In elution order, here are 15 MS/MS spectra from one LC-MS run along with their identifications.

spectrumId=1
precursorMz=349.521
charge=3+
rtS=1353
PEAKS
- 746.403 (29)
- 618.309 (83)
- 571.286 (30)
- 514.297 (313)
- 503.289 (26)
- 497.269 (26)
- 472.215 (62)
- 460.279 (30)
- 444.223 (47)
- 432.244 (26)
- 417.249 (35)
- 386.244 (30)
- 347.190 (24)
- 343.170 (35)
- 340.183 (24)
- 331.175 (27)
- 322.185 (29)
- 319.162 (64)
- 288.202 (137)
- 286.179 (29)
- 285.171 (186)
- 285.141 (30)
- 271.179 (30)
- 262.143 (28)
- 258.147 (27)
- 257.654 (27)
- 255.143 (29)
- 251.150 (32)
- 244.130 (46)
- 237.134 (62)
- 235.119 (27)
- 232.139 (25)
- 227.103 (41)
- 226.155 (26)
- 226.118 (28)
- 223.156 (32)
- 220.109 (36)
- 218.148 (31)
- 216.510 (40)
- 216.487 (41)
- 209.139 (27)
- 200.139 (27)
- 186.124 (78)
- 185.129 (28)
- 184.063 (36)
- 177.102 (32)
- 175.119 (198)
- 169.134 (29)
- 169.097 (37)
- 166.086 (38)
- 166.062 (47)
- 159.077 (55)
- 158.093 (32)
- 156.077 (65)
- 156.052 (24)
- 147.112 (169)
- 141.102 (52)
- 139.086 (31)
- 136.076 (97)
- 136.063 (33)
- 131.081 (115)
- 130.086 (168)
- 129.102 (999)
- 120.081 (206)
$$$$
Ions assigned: 147.112 y1, 262.143 y2, 319.162 y3, 432.244 y4, 503.289 y5, 618.309 y6, 746.403 y7, 159.077 b2, 129.102 y1-18, 130.086 y1-17, 244.130 y2-18, 131.081 a2
Candidate: ASAAKDALGDK, 99%

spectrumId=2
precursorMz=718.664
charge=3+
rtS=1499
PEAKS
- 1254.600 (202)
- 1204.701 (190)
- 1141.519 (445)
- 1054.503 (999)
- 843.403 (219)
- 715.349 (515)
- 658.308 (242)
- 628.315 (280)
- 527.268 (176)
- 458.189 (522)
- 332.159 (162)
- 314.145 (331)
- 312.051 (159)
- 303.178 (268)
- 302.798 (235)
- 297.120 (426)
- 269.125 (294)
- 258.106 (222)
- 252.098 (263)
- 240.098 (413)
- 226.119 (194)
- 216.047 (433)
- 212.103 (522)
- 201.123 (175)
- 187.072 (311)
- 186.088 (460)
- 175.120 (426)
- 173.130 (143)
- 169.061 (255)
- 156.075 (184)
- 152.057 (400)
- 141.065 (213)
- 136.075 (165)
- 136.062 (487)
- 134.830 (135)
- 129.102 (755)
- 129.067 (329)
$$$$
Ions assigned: 175.120 y1, 303.178 y2, 527.268 y4, 628.315 y5, 715.349 y6, 843.403 y7, 1054.503 y9, 1141.519 y10, 1254.600 y11, 187.072 b2, 258.106 b3, 169.061 b2-18, 240.098 b3-18, 297.120 b4-18, 129.067 int. GA, 186.088 int. GQ, 201.123 int. LS, 212.103 int. PN, 226.119 int. QP, 314.145 int. GAGQ, 458.189 int. PSGTD
Candidate: EGAGQPSGTDLSPNQSTSHQR, 99%

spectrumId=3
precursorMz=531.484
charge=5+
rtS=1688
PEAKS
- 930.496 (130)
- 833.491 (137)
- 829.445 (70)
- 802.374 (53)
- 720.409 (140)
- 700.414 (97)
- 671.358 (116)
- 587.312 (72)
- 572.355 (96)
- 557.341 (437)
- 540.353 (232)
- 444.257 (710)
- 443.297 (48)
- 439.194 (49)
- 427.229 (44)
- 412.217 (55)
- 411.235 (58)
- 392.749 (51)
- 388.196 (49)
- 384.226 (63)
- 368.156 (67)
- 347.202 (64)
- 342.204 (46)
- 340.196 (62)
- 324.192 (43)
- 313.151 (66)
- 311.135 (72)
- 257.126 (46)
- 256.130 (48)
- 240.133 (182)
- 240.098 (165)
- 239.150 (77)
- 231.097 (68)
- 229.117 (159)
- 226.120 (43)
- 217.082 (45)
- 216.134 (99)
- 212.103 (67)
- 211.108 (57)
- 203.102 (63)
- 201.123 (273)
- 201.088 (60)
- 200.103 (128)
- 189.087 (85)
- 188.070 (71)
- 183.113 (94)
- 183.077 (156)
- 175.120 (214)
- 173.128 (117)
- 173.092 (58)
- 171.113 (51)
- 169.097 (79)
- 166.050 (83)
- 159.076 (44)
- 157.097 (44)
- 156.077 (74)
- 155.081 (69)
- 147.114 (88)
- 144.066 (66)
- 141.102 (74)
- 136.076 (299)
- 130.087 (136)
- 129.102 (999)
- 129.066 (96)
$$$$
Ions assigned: 175.120 y1, 347.202 y3, 444.257 y4, 572.355 y5, 700.414 y6, 829.445 y7, 930.496 y8, 587.312 y11(2+), 671.358 y13(2+), 200.103 b2, 427.229 y4-17, 183.077 b2-17, 311.135 b3-17, 439.194 b4-17, 256.130 int. PAS, 313.151 int. PASG, 384.226 int. ASKP, 412.217 int. PASGV
Candidate: AQQQAEEKLASKPASGVTEQKPTAR, 90%

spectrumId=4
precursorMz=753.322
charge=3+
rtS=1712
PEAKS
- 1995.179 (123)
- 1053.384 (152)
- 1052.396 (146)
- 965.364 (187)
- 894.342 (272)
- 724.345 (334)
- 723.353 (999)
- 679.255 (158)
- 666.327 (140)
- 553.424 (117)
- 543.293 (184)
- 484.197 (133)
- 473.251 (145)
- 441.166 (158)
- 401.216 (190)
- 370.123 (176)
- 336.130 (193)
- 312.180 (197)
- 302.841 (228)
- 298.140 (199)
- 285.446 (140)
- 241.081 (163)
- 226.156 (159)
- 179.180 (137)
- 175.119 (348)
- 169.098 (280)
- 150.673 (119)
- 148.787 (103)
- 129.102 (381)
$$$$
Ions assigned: 175.119 y1, 312.180 y2, 723.353 y6, 336.130 b3, 679.255 b6, 894.342 b9, 965.364 b10, 1052.396 b11, 298.140 int. PAE
Candidate: [Gln->pyro-Glu]-QSHPMDGTGASPAEADPNAEHR, 90%

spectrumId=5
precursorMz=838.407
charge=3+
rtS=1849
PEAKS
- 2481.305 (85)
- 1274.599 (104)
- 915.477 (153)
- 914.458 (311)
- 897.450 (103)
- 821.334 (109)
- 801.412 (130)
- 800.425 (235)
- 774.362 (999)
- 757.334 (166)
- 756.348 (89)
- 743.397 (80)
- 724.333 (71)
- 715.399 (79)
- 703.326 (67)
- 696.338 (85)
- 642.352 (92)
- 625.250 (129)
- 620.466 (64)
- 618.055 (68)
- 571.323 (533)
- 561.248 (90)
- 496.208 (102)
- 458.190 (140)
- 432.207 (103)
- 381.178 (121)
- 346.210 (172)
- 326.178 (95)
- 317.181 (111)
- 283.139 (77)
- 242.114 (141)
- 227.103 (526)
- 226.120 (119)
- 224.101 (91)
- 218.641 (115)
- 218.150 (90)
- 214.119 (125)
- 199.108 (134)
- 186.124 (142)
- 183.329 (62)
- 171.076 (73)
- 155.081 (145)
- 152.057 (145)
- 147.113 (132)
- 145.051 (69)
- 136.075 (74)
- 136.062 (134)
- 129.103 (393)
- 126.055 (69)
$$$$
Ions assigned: 147.113 y1, 218.150 y2, 346.210 y4, 571.323 y6, 642.352 y7, 743.397 y8, 800.425 y9, 914.458 y10, 715.399 b7, 1274.599 b13, 129.103 y1-18, 897.450 y10-17, 242.114 b3-18, 283.139 int. PQG, 458.190 int. VEND
Candidate: ASTVKVENDDTGGPEVNGTAPQGAAK, 90%

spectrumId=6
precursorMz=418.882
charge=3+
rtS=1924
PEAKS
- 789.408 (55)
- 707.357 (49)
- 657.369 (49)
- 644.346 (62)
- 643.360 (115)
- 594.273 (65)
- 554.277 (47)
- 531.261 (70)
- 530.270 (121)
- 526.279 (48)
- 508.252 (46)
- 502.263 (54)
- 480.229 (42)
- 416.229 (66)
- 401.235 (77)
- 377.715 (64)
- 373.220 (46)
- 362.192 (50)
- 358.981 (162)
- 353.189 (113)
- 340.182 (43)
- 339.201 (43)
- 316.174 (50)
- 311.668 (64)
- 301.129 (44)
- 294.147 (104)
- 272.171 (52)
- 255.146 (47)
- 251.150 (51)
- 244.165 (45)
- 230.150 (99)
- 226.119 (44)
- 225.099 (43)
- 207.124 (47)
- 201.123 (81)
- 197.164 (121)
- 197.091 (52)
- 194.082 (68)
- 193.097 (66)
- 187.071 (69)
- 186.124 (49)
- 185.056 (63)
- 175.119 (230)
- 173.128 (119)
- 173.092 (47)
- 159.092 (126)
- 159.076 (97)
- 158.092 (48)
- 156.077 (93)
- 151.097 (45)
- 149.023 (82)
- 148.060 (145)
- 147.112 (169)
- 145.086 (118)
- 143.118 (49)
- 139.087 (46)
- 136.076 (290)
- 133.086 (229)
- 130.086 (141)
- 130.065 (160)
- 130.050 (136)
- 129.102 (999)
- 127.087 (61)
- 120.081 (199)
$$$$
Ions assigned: 148.060 y1, 187.071 b2, 311.668 b6(2+), 362.192 b7(2+), 130.050 y1-18, 526.279 y10-17(2+), 353.189 b7-18(2+), 159.076 a2
Candidate: DAKGLHTAVVDE, 90%

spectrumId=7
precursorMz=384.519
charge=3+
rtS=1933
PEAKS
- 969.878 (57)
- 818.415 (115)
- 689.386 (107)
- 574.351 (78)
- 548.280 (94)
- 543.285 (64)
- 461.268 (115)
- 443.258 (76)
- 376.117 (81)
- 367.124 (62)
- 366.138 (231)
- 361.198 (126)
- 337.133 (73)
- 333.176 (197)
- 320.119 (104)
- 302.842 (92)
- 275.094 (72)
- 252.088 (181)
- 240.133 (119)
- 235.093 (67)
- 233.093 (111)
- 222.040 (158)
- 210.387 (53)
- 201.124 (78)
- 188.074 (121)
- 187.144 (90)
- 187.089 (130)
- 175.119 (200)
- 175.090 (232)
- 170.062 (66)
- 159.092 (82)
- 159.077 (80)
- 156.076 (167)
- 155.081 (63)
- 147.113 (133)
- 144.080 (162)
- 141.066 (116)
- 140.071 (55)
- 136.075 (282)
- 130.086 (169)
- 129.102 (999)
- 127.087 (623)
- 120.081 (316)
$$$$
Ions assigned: 147.113 y1, 333.176 y3, 461.268 y4, 574.351 y5, 689.386 y6, 818.415 y7, 129.102 y1-18, 130.086 y1-17, 443.258 y4-18, 175.090 a2
Candidate: AMMEDLKGEK, 99%

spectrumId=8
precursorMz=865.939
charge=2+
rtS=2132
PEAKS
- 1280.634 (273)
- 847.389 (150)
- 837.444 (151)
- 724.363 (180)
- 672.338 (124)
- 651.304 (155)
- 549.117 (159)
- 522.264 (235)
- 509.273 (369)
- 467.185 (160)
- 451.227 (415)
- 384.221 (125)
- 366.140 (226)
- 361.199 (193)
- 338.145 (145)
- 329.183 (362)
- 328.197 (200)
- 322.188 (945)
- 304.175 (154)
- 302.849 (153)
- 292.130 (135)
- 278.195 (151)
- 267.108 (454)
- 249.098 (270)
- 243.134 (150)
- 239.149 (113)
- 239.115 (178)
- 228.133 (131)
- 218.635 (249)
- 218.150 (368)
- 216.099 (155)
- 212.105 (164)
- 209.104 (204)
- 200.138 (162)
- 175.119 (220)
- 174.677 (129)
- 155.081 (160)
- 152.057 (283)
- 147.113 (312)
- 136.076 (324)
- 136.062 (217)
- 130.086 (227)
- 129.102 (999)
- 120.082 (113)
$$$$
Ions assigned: 147.113 y1, 218.150 y2, 509.273 y4, 724.363 y6, 837.444 y7, 1280.634 y11, 322.188 b3, 451.227 b4, 522.264 b5, 651.304 b6, 129.102 y1-18, 130.086 y1-17, 200.138 y2-18, 328.197 y3-18, 329.183 y3-17, 304.175 b3-18, 209.104 int. AH, 216.099 int. NT, 228.133 int. LN, 239.115 int. HE-28, 249.098 int. HE-18, 267.108 int. HE, 292.130 int. YQ, 338.145 int. AHE, 467.185 int. HEAE, 136.076 immonium Y
Candidate: IAHEAEKDLNTYQAK, 99%

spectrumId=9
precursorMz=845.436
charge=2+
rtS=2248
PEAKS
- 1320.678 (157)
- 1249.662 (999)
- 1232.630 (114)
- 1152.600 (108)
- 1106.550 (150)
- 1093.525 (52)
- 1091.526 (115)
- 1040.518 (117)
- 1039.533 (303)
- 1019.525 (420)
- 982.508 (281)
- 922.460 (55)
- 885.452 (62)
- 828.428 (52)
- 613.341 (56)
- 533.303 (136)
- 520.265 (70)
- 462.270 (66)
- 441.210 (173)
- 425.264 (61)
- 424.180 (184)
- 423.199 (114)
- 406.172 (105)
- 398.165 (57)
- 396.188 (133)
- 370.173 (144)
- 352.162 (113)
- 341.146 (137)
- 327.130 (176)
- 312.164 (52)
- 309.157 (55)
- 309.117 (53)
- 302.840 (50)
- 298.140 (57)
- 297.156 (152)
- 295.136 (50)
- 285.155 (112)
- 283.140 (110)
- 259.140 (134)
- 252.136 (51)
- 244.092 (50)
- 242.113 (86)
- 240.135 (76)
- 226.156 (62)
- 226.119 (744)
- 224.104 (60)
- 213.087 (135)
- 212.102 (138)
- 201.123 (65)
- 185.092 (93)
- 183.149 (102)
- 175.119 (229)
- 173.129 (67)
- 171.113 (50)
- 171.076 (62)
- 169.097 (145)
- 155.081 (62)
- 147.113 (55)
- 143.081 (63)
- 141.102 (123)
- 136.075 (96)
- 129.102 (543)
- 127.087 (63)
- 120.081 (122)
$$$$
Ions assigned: 175.119 y1, 425.264 y3, 613.341 y5, 828.428 y7, 885.452 y8, 982.508 y9, 1039.533 y10, 520.265 y10(2+), 1152.600 y11, 1249.662 y12, 1320.678 y13, 242.113 b3, 370.173 b4, 441.210 b5, 1232.630 y12-17, 224.104 b3-18, 352.162 b4-18, 423.199 b5-18, 424.180 b5-17, 212.102 int. GPG, 283.140 int. GPQ, 297.156 int. PQA
Candidate: SGPQAPLGPGSQSTHLR, 99%

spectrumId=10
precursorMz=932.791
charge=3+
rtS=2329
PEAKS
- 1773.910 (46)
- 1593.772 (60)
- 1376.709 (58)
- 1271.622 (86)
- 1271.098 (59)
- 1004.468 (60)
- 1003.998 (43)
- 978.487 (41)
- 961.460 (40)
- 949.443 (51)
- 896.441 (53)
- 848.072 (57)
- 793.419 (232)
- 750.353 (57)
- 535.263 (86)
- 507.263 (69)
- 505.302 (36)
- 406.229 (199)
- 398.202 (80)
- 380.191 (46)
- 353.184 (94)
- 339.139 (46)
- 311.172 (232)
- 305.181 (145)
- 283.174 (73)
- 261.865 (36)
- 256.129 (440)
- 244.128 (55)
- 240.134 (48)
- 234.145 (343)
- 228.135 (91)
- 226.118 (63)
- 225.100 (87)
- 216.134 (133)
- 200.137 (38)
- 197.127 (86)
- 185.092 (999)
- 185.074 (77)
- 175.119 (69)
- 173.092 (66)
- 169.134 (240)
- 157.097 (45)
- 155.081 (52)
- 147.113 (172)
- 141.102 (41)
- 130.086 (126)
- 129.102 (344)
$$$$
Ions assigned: 147.113 y1, 234.145 y2, 305.181 y3, 406.229 y4, 505.302 y5, 1376.709 y13, 896.441 y17(2+), 1003.998 y19(2+), 1271.098 y24(2+), 185.092 b2, 256.129 b3, 353.184 b4, 129.102 y1-18, 130.086 y1-17, 216.134 y2-18, 1773.910 y17-18, 157.097 a2, 228.135 a3, 155.081 int. TA-18, 169.134 int. PV-28, 173.092 int. TA, 197.127 int. PV, 225.100 int. SH, 240.134 int. AAP, 311.172 int. PVN, 339.139 int. NSH, 398.202 int. PVNS, 535.263 int. PVNSH
Candidate: [Acetyl]-AAAPVNSHSQAQSEASPRPEYAVTASK, 90%

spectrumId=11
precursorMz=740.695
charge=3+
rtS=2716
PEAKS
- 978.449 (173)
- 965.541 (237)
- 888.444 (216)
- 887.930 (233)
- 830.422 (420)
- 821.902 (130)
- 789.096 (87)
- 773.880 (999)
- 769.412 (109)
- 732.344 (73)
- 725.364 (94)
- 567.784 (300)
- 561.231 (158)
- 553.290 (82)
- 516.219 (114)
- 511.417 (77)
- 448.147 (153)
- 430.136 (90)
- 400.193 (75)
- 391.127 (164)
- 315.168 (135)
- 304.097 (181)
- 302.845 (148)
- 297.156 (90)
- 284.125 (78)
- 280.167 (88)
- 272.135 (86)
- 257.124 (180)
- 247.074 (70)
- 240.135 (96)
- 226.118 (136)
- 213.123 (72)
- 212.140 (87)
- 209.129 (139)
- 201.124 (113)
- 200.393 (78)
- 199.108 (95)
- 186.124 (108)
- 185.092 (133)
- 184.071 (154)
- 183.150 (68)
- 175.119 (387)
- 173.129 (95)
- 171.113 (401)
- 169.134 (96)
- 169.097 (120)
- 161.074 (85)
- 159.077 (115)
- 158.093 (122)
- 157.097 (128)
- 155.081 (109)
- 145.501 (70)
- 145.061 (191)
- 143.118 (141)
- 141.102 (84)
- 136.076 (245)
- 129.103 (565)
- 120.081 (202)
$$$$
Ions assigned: 175.119 y1, 978.449 y10, 567.784 y11(2+), 725.364 y14(2+), 773.880 y15(2+), 830.422 y16(2+), 887.930 y17(2+), 171.113 b2, 315.168 b4, 561.231 b6, 158.093 y1-17, 272.135 y2-17, 400.193 y4-17, 821.902 y16-17(2+), 240.135 b3-18, 297.156 b4-18, 143.118 a2, 145.061 int. GS, 157.097 int. PS-28, 159.077 int. SA, 173.129 int. SI-28, 185.092 int. PS, 201.124 int. SI, 247.074 int. MD, 304.097 int. GMD, 391.127 int. SGMD
Candidate: IGSGMDLPSIDRSQTSSAAGNR, 90%

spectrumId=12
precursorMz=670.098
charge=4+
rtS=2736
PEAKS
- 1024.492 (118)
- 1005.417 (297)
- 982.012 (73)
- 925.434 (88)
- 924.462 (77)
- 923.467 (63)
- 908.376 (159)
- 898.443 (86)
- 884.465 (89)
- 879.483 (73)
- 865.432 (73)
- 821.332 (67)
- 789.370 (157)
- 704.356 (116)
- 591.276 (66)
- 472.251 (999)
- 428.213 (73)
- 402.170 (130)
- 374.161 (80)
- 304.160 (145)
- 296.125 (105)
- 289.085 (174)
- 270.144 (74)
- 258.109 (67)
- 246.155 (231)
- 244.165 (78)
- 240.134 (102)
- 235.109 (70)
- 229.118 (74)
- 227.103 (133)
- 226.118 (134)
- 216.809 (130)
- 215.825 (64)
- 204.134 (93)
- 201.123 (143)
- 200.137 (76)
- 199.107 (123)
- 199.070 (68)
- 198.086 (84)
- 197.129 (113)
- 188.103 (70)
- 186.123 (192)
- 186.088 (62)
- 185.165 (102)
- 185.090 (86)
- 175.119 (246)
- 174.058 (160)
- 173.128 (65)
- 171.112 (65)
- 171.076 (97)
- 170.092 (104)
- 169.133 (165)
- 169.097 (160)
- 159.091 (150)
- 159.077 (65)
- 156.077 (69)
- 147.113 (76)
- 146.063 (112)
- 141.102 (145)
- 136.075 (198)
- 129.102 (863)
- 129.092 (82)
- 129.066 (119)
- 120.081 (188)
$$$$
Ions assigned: 175.119 y1, 246.155 y2, 188.103 y3(2+), 472.251 y4, 789.370 y7, 982.012 y18(2+), 174.058 b1, 289.085 b2, 402.170 b3, 146.063 a1
Candidate: [Acetyl]-MDLQGKPVPPGQRNTKVTTDPEAR, 90%

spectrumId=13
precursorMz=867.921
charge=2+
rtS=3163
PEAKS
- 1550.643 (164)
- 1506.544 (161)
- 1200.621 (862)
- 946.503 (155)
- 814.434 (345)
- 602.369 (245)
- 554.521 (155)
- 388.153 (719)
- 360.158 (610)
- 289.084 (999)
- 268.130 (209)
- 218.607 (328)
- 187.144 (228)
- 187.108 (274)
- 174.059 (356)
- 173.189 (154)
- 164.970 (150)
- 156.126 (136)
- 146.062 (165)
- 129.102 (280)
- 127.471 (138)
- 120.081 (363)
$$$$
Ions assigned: 602.369 y5, 814.434 y7, 1200.621 y11, 174.059 b1, 289.084 b2, 388.153 b3, 129.102 y1-18, 146.062 a1, 360.158 a3, 120.081 immonium F
Candidate: [Acetyl]-MDVFPSTTPDEAVRK, 90%

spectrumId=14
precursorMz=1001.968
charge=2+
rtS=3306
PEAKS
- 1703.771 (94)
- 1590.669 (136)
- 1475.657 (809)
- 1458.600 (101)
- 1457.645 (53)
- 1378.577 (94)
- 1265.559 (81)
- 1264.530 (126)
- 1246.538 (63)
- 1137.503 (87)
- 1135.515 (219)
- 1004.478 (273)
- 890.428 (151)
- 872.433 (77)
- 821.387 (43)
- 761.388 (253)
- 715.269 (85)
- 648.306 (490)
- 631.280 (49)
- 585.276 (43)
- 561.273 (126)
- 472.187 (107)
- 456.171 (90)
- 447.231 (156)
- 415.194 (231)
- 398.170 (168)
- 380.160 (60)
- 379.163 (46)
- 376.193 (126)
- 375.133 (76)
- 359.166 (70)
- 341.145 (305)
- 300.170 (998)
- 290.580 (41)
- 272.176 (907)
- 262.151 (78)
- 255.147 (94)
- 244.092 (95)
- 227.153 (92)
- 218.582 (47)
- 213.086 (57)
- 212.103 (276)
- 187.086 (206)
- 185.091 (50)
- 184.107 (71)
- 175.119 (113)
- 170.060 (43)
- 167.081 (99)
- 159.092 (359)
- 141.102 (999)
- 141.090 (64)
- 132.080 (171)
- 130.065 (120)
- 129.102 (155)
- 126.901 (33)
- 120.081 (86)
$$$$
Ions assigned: 175.119 y1, 262.151 y2, 376.193 y3, 447.231 y4, 561.273 y5, 648.306 y6, 761.388 y7, 890.428 y8, 1004.478 y9, 1135.515 y10, 1475.657 y13, 1590.669 y14, 1703.771 y15, 300.170 b2, 359.166 y3-17, 631.280 y6-17, 1246.538 y11-18, 1457.645 y13-18, 272.176 a2, 184.107 int. PN-28, 185.091 int. DP-28, 212.103 int. PN, 213.086 int. DP, 244.092 int. NE, 341.145 int. PNE, 375.133 int. NEM, 415.194 int. WLD, 456.171 int. DPNE, 472.187 int. PNEM, 715.269 int. PNEMNE, 159.092 immonium W
Candidate: IWLDPNEMNEISNANSR, 98%

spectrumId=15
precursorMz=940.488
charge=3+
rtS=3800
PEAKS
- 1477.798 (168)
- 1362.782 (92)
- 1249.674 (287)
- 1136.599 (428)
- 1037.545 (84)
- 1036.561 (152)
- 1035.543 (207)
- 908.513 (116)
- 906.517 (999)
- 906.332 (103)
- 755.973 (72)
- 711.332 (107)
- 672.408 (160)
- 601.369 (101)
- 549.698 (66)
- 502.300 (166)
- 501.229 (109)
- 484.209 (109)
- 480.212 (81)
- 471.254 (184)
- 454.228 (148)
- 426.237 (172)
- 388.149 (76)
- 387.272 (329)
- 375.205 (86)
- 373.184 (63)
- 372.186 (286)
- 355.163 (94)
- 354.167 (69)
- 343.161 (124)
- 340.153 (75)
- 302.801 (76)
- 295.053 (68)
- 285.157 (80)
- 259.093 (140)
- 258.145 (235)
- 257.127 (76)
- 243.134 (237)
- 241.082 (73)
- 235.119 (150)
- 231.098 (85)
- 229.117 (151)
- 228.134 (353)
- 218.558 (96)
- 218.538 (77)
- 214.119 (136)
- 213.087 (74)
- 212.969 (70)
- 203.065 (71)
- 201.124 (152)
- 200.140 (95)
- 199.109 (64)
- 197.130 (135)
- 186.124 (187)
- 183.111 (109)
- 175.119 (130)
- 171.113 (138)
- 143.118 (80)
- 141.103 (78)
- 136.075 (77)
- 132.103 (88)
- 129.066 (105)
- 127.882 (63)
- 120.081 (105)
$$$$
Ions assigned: 175.119 y1, 387.272 y3, 502.300 y4, 601.369 y5, 672.408 y6, 906.517 y8, 1035.543 y9, 1136.599 y10, 1249.674 y11, 1362.782 y12, 1477.798 y13, 258.145 b3, 372.186 b4, 471.254 b5, 1037.545 y19-17(2+), 355.163 b4-17, 454.228 b5-17, 711.332 b7-18, 143.118 int. GL-28, 171.113 int. GL, 186.124 int. NV-28, 200.140 int. LN-28, 201.124 int. VE-28, 203.065 int. DS, 213.087 int. TE-18, 214.119 int. NV, 228.134 int. LN, 229.117 int. VE, 231.098 int. TE, 235.119 int. PH, 241.082 int. EE-18, 243.134 int. EL, 259.093 int. EE, 285.157 int. GLN, 343.161 int. NVE, 388.149 int. DSAN
Candidate: SGLNVEELDSANLDLLTEPHAVDLVR, 99%

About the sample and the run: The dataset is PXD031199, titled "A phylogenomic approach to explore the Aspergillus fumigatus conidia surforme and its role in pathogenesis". Experimental condition: material: conidial surface peptides (trypsin shaving); medium: potato dextrose agar. Digest: trypsin. Mass spectrometer: Q Exactive HF.